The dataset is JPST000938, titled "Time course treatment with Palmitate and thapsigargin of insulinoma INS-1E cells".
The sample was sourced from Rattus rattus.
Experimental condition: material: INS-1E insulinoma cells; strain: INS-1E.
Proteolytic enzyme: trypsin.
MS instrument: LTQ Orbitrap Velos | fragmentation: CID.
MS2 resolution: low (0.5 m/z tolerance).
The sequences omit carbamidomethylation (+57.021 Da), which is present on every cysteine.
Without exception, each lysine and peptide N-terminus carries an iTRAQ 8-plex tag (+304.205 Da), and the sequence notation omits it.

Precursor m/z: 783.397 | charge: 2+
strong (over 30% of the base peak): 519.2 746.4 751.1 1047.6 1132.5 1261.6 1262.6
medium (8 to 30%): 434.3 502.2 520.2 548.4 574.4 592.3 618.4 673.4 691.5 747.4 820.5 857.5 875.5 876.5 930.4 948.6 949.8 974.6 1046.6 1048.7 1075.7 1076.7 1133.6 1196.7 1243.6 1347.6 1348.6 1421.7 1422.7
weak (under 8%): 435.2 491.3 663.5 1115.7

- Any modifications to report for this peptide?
  None to report.

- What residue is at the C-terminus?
  Arginine, i.e. R.

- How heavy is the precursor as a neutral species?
  From (m/z − 1.00728) × 2 we get 1564.779 Da.

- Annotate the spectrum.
  434.3: b1+, 435.2: b1+ iso1, 491.3: b2+, 502.2: y4-NH3+, 519.2: y4+, 520.2: y4+ iso1, 574.4: b3-H2O+, 592.3: b3+, 618.4: y5+, 663.5: a4+, 673.4: b4-H2O+, 691.5: b4+, 746.4: y6+, 747.4: y6+ iso1, 820.5: b5+, 857.5: y7-H2O+, 875.5: y7+, 876.5: y7+ iso1, 948.6: b6+, 949.8: b6+ iso1, 974.6: y8+, 1047.6: b7+, 1048.7: b7+ iso1, 1075.7: y9+, 1115.7: y10-NH3+, 1132.5: y10+, 1133.6: y10+ iso1

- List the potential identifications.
  1) EGTVEQVPCSR - 99%

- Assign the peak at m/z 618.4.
  mz=618.4; ion=y5+; description=the last 5 residues (VPCSR), charge 1+

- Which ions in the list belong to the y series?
  y4, y5, y6, y7, y8, y9 and y10.

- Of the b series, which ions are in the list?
  b1, b2, b3, b4, b5, b6 and b7.